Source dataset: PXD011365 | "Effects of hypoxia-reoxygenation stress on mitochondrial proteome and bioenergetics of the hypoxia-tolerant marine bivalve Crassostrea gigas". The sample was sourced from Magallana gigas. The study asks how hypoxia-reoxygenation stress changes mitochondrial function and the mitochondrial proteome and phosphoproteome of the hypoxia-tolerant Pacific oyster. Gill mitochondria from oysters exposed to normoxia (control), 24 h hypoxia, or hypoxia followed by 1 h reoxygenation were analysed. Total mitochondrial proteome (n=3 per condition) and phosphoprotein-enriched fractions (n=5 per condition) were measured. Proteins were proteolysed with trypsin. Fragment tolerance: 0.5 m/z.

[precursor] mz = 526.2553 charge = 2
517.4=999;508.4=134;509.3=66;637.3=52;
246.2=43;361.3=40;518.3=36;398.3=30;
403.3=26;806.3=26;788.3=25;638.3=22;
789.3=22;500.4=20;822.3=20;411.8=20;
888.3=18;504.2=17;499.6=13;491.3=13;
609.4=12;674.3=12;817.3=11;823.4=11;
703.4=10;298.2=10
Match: QTGQEFDVK
Certainty: high
Chemical formula: C45H70N12O17
Calculated monoisotopic mass: 1050.4982 Da
Share of listed intensity explained: 83%
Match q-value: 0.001
Peak assignments: 246.2: y2, 361.3: y3, 398.3: b4-NH3, 508.4: y4, 517.4: parent-H2O(2+), 637.3: y5, 638.3: y5 isotope, 674.3: b6-NH3, 788.3: b7-H2O, 806.3: b7, 822.3: y7, 823.4: y7 isotope